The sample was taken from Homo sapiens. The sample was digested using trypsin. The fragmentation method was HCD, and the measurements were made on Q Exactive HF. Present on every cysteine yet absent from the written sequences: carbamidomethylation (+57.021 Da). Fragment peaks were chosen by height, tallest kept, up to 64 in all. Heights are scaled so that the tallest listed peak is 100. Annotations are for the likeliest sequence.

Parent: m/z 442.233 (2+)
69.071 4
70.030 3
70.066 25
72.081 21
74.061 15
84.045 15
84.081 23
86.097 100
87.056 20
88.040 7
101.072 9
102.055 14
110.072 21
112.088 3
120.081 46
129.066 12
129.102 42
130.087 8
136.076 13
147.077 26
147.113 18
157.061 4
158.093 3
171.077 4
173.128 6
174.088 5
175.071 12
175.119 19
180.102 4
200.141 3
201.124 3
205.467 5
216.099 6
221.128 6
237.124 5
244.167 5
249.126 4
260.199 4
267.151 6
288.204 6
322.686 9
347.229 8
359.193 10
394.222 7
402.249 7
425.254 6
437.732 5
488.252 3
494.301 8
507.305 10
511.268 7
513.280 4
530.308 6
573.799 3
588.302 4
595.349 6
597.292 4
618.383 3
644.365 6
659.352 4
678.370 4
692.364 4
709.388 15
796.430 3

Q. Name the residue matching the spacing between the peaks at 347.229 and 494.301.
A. The peaks are 147.072 apart, matching phenylalanine (F) with residue mass 147.068.

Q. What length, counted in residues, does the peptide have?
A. Residues: 8.

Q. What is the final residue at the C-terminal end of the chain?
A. Lysine, i.e. K.

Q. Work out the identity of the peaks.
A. 147.113 -> y(1); 260.199 -> y(2); 347.229 -> y(3); 494.301 -> y(4); 595.349 -> y(5); 709.388 -> y(6); 796.430 -> y(7); 175.071 -> b(2); 129.102 -> y(1)-H2O; 130.087 -> y(1)-NH3; 692.364 -> y(6)-NH3; 157.061 -> b(2)-H2O; 147.077 -> a(2); 74.061 -> immonium T; 84.081 -> immonium K-NH3; 86.097 -> immonium L/I; 87.056 -> immonium N; 120.081 -> immonium F

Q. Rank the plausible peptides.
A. SSNTFSIK (confidence 0.99)

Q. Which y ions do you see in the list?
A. y1, y2, y3, y4, y5, y6 and y7.

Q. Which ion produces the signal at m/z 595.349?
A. That peak, m/z 595.349, is y(5): the last 5 residues (TFSIK), charge 1+.

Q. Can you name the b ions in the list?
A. b2.

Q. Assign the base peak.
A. At m/z 86.097 the ion is immonium L/I, which denotes the immonium ion of leucine or isoleucine.